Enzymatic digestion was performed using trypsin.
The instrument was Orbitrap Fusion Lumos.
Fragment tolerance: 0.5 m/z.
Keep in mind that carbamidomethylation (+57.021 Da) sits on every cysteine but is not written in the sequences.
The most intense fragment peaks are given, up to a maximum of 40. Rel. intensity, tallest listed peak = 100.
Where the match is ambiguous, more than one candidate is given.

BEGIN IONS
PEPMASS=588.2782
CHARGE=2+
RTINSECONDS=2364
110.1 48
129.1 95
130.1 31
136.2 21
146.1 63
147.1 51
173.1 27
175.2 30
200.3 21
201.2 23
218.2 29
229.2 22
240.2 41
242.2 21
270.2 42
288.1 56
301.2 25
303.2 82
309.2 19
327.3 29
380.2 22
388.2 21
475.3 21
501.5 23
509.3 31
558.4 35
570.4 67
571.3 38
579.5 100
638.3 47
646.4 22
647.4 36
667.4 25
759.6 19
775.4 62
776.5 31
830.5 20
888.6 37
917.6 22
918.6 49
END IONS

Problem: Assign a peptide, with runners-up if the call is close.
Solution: {"[Acetyl]-MNLHEYQAK": "99%"}

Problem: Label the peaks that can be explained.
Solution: 110.1 is imm. H, 129.1 is y1-H2O, 136.2 is imm. Y, 146.1 is a1, 200.3 is y2-H2O, 201.2 is y2-NH3, 218.2 is y2, 288.1 is b2, 388.2 is y6++, 509.3 is y4, 579.5 is precursor-H2O++, 638.3 is y5, 667.4 is b5, 775.4 is y6, 776.5 is y6 13C, 830.5 is b6, 888.6 is y7

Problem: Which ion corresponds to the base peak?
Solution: It is precursor-H2O++ at m/z 579.5: the whole peptide after loss of water.

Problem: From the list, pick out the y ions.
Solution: y2, y4, y5, y6 and y7.